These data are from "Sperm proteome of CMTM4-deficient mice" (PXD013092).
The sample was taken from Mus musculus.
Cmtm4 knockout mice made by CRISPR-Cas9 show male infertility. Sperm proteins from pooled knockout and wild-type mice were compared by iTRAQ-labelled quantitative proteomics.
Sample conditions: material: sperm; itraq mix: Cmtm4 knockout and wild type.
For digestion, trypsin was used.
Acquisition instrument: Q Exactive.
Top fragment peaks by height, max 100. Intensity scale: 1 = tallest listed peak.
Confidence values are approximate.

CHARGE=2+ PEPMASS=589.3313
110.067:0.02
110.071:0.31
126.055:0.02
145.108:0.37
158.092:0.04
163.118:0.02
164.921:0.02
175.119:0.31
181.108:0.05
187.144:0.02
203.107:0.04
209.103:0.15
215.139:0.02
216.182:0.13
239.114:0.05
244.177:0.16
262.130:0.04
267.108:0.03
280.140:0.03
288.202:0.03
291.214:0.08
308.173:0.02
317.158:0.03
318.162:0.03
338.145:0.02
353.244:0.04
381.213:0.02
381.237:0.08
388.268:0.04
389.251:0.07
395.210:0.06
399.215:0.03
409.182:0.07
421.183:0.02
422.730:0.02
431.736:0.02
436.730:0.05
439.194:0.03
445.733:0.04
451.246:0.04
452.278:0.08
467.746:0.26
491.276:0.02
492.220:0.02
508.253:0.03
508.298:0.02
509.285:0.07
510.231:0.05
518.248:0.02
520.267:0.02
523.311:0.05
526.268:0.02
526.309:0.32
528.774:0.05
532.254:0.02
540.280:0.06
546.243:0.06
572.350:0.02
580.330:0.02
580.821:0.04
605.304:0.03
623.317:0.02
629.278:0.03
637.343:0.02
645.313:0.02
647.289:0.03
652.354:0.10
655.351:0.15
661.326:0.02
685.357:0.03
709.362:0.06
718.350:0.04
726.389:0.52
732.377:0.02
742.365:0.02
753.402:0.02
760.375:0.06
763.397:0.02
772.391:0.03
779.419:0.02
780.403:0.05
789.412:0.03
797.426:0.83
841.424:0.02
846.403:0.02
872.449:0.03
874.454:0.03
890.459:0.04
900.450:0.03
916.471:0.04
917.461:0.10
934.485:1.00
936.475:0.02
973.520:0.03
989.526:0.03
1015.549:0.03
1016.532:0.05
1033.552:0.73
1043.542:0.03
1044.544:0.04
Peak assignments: immonium H (110.071), cleaved tag (145.108), y1-NH3 (158.092), y1 (175.119), int. HA-CO (181.108), int. TL-CO (187.144), int. HA (209.103), int. TL (215.139), a1 (216.182), int. HT (239.114), b1 (244.177), int. EH (267.108), int. HAA (280.140), y2 (288.202), int. AEH (338.145), a2 (353.244), b2 (381.237), y3 (389.251), b6++ (395.210), y7++ (399.215), int. HAAE (409.182), b7-H2O++ (436.730), int. AEHT (439.194), b7++ (445.733), b3 (452.278), y8++ (467.746), y4-H2O (508.298), y4-NH3 (509.285), b4 (523.311), y4 (526.309), prec-H2O++ (580.330), prec-NH3++ (580.821), y5-H2O (637.343), b5 (652.354), y5 (655.351), y6-NH3 (709.362), y6 (726.389), y7-H2O (779.419), y7-NH3 (780.403), b6 (789.412), y7 (797.426), b7-H2O (872.449), b7 (890.459), y8-H2O (916.471), y8-NH3 (917.461), y8 (934.485)
Putative peptide: (itraq4)-VHAAEHTLR
Estimated probability: 99%
Formula: C48[13C]3H84N17[15N]O14
Calculated monoisotopic mass: 1176.6485 Da
Precursor error: -0.4 ppm
Matched intensity: 72%
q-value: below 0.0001
Source protein: Ubiquitin-like modifier-activating enzyme 5 (Uba5, Q8VE47)
Location: 126-134